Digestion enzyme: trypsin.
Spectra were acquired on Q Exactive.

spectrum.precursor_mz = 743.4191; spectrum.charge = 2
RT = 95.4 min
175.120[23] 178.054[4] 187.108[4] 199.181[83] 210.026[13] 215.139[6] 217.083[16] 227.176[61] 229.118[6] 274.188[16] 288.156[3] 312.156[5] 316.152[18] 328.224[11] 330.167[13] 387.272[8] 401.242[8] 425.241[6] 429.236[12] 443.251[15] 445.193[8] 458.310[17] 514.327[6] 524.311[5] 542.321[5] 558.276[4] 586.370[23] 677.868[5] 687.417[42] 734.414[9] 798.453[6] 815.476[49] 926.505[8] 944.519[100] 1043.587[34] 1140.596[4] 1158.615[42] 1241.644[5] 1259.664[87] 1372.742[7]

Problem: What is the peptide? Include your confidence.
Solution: {"ILTDVEQTQALVR": "secure"}

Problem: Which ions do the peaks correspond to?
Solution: y1 175.12, a2 199.18, internal LT 215.14, internal TD 217.08, b2 227.18, internal VE 229.12, y2 274.19, internal LTD-H2O 312.16, internal TDV 316.15, b3 328.22, internal LTD 330.17, y3 387.27, b4-H2O 425.24, internal LTDV 429.24, b4 443.25, internal TDVE 445.19, y4 458.31, a5 514.33, b5-H2O 524.31, b5 542.32, y5 586.37, y12-H2O++ 677.87, y6 687.42, precursor-H2O++ 734.41, y7-NH3 798.45, y7 815.48, y8-H2O 926.51, y8 944.52, y9 1043.59, y10-H2O 1140.60, y10 1158.62, y11-H2O 1241.64, y11 1259.66, y12 1372.74

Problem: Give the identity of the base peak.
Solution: For m/z 944.519, the assignment is y8: the last 8 residues (EQTQALVR), charge 1+.

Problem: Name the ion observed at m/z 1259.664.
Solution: m/z 1259.664 is y11: the last 11 residues (TDVEQTQALVR), charge 1+.

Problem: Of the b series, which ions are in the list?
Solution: b2, b3, b4 and b5.

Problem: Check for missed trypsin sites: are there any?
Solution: No.